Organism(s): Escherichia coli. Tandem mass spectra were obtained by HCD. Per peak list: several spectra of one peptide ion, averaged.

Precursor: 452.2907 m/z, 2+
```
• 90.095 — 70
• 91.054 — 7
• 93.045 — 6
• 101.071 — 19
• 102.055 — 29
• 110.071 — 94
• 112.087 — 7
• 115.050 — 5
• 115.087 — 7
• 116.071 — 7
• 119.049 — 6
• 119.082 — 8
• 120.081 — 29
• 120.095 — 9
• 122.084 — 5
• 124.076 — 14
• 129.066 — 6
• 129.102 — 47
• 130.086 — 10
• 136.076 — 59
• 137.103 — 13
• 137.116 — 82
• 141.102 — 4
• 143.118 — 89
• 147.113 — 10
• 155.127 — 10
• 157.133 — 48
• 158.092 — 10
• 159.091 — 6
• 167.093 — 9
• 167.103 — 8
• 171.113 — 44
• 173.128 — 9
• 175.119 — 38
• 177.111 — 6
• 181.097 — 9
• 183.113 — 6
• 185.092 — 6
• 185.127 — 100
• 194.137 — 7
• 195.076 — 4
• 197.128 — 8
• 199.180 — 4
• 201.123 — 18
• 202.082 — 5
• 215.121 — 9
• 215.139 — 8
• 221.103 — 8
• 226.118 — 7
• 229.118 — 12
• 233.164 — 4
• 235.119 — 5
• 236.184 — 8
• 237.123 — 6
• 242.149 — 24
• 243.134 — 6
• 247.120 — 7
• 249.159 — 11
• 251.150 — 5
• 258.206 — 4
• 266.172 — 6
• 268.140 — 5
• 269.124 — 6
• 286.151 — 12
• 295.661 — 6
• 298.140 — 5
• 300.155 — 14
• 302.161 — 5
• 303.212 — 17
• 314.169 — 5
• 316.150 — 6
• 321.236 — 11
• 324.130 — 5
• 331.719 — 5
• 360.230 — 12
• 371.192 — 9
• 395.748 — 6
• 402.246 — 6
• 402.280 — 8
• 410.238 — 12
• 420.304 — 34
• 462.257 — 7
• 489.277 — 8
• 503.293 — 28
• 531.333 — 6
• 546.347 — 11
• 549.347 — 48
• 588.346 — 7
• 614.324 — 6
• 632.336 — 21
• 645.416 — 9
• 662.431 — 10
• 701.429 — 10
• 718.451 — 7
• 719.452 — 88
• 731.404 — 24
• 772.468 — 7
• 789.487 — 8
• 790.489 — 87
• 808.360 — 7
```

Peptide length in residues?
8 residues.

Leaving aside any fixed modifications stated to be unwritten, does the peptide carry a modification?
Yes, record a heavy SILAC label on K7 and a heavy SILAC label on R8.

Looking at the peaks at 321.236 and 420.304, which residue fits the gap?
Between the peaks lies a gap of 99.068, matching valine (V), for which the residue mass is 99.068.

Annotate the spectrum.
321.236  y2 +K(+8.01)R(+10.01)
420.304  y3 +V
549.347  y4 +E
662.431  y5 +L
331.719  y5++
790.489  y7 +AG
395.748  y7++
185.127  b2 +IA
242.149  b3 +G
719.452  b7
360.230  b7++
531.333  y4-H2O
266.172  y4-H2O++
157.133  a2
300.155  GLE internal
371.192  AGLE internal
102.055  immonium E

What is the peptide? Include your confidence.
IAGLEVK(+8.01)R(+10.01)
Assignment confidence: confident, 99%